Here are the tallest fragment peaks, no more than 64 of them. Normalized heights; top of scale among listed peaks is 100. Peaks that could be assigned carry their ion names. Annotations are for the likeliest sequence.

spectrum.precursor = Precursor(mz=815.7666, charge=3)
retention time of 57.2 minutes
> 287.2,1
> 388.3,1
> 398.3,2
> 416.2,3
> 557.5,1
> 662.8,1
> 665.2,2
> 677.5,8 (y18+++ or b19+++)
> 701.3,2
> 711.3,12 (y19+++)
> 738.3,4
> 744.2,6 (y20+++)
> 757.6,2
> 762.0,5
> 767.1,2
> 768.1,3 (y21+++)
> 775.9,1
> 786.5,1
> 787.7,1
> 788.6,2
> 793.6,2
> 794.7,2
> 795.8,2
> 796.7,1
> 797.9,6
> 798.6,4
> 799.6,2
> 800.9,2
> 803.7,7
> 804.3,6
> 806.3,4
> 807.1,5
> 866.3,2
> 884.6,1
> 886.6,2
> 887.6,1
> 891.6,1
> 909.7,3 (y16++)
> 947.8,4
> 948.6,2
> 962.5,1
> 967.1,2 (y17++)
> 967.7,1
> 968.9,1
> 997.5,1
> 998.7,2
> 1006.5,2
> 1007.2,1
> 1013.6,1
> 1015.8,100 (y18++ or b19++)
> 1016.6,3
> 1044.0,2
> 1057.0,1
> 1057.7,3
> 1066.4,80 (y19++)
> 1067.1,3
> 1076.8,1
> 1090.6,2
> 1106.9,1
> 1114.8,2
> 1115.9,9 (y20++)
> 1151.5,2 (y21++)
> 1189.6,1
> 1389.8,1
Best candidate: GSAVTPDNLFDEGLIKDKEGLVK - secure
Mods: none | Molecular formula: C108H177N27O37 | Error: -0.8 ppm | Matched intensity: 65% | Bonds covered: 5 of 22 | Neutral mass: 2444.278 Da | Order not fixed by the main ion series: G1-S2, T5-P6, N8-K23

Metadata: Conditions of this sample: run type: fraction series; organism: Methanosaeta and Candidatus Velamenicoccus archaeovorus (enrichment culture); material: cells; medium: methanogenic medium with limonene as carbon source; fraction: gel slice 10. The digest was prepared with trypsin. Acquisition details: instrument LTQ Orbitrap Velos, fragmentation CID. Expect fragment mass errors of up to 0.5 m/z.